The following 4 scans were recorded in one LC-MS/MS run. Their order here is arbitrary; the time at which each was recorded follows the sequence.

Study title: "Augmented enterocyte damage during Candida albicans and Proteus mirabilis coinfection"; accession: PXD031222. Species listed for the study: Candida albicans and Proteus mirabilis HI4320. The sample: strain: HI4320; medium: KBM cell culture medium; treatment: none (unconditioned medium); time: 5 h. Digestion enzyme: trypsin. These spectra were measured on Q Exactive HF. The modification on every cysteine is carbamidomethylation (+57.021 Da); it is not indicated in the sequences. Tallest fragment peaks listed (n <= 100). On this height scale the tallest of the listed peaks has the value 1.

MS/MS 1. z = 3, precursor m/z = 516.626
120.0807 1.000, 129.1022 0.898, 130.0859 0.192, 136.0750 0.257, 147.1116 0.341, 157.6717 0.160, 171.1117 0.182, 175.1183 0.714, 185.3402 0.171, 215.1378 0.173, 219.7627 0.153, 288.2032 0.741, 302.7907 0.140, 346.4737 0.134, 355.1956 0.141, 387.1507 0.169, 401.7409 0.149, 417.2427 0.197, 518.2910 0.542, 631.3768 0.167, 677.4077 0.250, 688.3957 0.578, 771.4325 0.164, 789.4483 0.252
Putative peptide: KITSESLTGLTELR (firm)
Fragment annotation: 171.1117 int(GL) | 175.1183 y(1) | 215.1378 int(IT) | 288.2032 y(2) | 417.2427 y(3) | 518.2910 y(4) | 631.3768 y(5) | 688.3957 y(6) | 771.4325 y(7)-H2O | 789.4483 y(7)
RT (min): 76.4

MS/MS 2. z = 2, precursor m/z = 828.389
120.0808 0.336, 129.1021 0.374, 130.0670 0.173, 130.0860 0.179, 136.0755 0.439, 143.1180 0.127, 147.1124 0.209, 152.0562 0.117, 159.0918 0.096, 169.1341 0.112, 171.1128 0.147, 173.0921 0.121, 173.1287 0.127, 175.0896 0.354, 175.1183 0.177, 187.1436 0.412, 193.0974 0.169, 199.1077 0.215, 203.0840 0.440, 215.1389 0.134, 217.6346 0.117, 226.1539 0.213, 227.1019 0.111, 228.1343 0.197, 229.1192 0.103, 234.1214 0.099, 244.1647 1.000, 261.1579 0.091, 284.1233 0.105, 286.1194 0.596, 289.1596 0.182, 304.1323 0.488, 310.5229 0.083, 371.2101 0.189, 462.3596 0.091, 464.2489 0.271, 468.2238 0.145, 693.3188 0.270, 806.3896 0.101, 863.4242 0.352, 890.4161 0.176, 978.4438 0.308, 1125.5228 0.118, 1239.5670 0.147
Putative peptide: MATLNFN[Deamidated]GIGGDGYPK (firm)
Fragment annotation: 120.0808 immonium F | 129.1021 y(1)-H2O | 130.0860 y(1)-NH3 | 136.0755 immonium Y | 143.1180 int(GI-CO) | 147.1124 y(1) | 171.1128 int(GI) | 173.0921 int(AT) | 175.0896 a(2) | 187.1436 int(TL-CO) | 203.0840 b(2) | 215.1389 int(TL) | 226.1539 y(2)-H2O | 228.1343 int(LN) | 244.1647 y(2) | 286.1194 b(3)-H2O | 304.1323 b(3) | 464.2489 y(4) | 693.3188 y(7) | 863.4242 y(9) | 978.4438 y(10) | 1125.5228 y(11) | 1239.5670 y(12)
RT (min): 115.0

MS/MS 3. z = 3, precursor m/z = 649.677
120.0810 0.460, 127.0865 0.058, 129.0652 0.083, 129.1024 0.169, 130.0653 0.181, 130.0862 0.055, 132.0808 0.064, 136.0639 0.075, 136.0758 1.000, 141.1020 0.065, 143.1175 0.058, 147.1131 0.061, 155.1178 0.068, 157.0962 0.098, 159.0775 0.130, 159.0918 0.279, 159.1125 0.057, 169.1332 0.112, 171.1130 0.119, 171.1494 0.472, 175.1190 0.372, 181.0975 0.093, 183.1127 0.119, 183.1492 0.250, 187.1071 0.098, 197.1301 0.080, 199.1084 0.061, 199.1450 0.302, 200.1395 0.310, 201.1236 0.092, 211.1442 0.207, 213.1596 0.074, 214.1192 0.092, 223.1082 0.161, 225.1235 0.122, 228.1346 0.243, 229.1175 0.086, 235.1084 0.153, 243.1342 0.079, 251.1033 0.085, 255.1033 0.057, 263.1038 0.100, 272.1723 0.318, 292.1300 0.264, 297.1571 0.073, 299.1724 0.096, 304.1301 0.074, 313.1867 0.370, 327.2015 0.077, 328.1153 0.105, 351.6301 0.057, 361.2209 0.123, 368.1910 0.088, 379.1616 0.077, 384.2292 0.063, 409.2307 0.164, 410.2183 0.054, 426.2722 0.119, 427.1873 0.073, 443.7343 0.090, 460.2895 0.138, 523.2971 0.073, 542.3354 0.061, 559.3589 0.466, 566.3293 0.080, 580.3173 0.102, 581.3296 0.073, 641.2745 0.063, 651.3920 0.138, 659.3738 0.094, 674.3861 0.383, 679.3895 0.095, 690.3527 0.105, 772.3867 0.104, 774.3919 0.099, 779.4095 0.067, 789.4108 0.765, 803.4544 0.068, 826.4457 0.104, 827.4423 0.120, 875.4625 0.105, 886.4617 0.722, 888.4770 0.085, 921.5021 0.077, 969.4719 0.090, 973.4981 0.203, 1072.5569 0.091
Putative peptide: VVNIASYQVSPN[Deamidated]DVVSVR (firm)
Fragment annotation: 136.0758 immonium Y | 159.0775 int(AS) | 159.1125 int(VS-CO) | 171.1494 a(2) | 175.1190 y(1) | 187.1071 int(VS) | 199.1450 b(2) | 200.1395 int(NI-CO) | 214.1192 int(VN) | 223.1082 int(SY-CO) | 228.1346 int(NI) | 251.1033 int(SY) | 292.1300 int(YQ) | 299.1724 int(NIA) | 313.1867 b(3) | 327.2015 int(VNI) | 328.1153 int(PN[Deamidated]D) | 361.2209 y(3) | 379.1616 int(SYQ) | 426.2722 b(4) | 443.7343 y(8)++ | 460.2895 y(4) | 542.3354 y(5)-NH3 | 559.3589 y(5) | 566.3293 b(6)-H2O | 674.3861 y(6) | 772.3867 y(7)-NH3 | 789.4108 y(7) | 875.4625 b(8) | 886.4617 y(8) | 973.4981 y(9) | 1072.5569 y(10)
RT (min): 121.4

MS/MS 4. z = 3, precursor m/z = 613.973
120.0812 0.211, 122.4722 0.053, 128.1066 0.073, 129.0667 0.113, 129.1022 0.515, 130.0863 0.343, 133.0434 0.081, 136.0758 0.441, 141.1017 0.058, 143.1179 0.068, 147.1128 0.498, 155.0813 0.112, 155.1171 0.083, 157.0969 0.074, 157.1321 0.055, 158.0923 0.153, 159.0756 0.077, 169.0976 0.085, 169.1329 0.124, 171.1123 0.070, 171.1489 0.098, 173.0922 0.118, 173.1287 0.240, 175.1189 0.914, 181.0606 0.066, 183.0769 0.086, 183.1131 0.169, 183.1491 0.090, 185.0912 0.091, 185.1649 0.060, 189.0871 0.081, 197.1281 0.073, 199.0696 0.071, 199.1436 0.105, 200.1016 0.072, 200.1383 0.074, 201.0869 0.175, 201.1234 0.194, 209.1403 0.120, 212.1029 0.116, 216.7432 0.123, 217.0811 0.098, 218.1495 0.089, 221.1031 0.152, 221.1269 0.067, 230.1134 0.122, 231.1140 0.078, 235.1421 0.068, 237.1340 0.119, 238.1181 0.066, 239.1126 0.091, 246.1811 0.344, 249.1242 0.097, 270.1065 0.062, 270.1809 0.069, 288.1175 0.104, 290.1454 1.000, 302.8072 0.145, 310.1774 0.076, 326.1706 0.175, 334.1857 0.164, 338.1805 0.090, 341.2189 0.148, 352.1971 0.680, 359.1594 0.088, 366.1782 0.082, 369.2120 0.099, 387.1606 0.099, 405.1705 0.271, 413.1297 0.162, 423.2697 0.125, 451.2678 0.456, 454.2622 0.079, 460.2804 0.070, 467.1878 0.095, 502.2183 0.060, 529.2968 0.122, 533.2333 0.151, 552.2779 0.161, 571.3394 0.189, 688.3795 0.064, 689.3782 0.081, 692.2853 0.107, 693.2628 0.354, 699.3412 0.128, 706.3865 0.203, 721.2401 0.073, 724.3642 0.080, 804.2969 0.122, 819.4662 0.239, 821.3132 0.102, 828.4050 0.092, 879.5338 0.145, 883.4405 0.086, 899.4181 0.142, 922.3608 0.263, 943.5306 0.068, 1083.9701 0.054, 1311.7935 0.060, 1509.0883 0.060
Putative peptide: ITHVPTGLVTQCQN[Deamidated]DR (firm)
Fragment annotation: 133.0434 immonium C(cam) | 158.0923 y(1)-NH3 | 175.1189 y(1) | 197.1281 b(2)-H2O | 270.1809 int(GLV) | 290.1454 y(2) | 334.1857 b(3)-H2O | 338.1805 int(THV) | 352.1971 b(3) | 369.2120 int(PTGL) | 387.1606 y(3)-H2O | 405.1705 y(3) | 423.2697 a(4) | 451.2678 b(4) | 502.2183 y(8)-H2O++ | 533.2333 y(4) | 688.3795 b(7)-H2O | 693.2628 y(5) | 706.3865 b(7) | 804.2969 y(6)-NH3 | 819.4662 b(8) | 821.3132 y(6) | 922.3608 y(7)
RT (min): 44.4